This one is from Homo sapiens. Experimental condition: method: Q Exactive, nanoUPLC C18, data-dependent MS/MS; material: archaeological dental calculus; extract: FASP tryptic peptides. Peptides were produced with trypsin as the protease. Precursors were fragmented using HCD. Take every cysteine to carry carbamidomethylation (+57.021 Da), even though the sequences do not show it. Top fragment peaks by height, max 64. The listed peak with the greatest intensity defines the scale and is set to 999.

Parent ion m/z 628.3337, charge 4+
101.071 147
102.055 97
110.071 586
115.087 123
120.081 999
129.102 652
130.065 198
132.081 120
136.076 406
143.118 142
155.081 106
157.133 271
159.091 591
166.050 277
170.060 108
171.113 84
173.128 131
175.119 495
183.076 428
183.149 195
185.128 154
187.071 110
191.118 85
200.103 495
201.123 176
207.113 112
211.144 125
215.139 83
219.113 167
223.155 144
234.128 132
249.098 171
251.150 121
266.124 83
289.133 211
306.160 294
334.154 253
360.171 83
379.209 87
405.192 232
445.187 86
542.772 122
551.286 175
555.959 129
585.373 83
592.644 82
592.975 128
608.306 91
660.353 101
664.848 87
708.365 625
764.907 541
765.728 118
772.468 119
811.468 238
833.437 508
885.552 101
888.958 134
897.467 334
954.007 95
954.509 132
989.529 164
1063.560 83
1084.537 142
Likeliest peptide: AQWFAIQHISLNPPRCTIAMR
Certainty: 99%
Other candidates: -
Modified residues: only the fixed ones | Explained intensity: 69% | Backbone bonds with an ion: 12 of 20 | Protein match: Eosinophil cationic protein (RNASE3, P12724) | Protein's organism: Homo sapiens
Peak labels:
Q immonium 101.07
H immonium 110.07
F immonium 120.08
internal AI-CO 157.13
W immonium 159.09
internal IS-CO 173.13
y1 175.12
b2-NH3 183.08
internal AI 185.13
internal FA-CO 191.12
b2 200.10
internal IS 201.12
internal TI 215.14
internal FA 219.11
internal HI-CO 223.16
internal HI 251.15
internal QH 266.12
y2-NH3 289.13
y2 306.16
internal WF 334.15
y3-NH3 360.17
internal IQH 379.21
internal WFA 405.19
y9-NH3 2+ 542.77
y9 2+ 551.29
y14 3+ 555.96
y10 2+ 608.31
y11 2+ 664.85
y12 2+ 708.37
y13 2+ 764.91
y14 2+ 833.44
y15-NH3 2+ 888.96
y15 2+ 897.47
y16 2+ 954.01
y16 2+ M+1 954.51
y17 2+ 989.53
y9-NH3 1084.54